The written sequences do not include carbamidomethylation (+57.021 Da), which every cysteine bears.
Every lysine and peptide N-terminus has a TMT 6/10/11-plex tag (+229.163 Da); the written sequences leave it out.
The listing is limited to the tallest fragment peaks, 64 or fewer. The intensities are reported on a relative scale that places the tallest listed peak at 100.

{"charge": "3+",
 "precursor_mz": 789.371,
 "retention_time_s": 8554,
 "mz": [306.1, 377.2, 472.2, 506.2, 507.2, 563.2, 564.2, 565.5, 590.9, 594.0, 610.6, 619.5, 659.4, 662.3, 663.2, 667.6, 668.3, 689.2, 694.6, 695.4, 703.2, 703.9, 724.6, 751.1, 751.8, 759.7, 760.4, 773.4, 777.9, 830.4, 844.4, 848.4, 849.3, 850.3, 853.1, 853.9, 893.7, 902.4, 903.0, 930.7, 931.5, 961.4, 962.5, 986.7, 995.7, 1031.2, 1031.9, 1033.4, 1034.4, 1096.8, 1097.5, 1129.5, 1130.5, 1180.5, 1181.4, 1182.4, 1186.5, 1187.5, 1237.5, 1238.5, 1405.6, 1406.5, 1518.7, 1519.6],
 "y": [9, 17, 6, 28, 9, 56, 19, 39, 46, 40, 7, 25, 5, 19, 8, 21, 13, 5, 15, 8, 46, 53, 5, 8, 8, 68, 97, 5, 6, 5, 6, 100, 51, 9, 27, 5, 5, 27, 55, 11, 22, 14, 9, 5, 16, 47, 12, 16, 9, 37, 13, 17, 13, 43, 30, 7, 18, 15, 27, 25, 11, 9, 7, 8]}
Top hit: ELGDDCNFGPALGEVGEAMR
Estimated confidence: almost certain
PTMs: only the fixed ones
Chemical formula: C96[13C]4H157N26[15N]O35S2
Share of listed intensity explained: 75%
Matched peaks:
306.1	y2
377.2	y3
506.2	y4
563.2	y5
662.3	y6
848.4	y8
961.4	y9
1129.5	y11
565.5	y11++
1186.5	y12
594.0	y12++
724.6	y14++
472.2	b2
1033.4	b7
1180.5	b8
590.9	b8++
1237.5	b9
619.5	b9++
1405.6	b11
703.2	b11++
1518.7	b12
759.7	b12++
902.4	b15++
930.7	b16++
1031.2	b18++
1096.8	b19++
773.4	y7-H2O
830.4	y8-H2O
751.1	b12-H2O++
667.6	y13++ or b10++
853.1	b14++ or y16-H2O++
995.7	b17++ or y19-H2O++
507.2	y4 isotope
564.2	y5 isotope
663.2	y6 isotope
849.3	y8 isotope
962.5	y9 isotope
1034.4	b7 isotope
1130.5	y11 isotope
1181.4	b8 isotope
1187.5	y12 isotope
1238.5	b9 isotope
1406.5	b11 isotope
1519.6	b12 isotope

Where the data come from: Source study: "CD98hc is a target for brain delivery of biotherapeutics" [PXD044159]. Taxon: Homo sapiens. The protease used was trypsin. Mass spectrometer Orbitrap Fusion, fragmentation CID. Fragment m/z values are accurate only to about 0.5.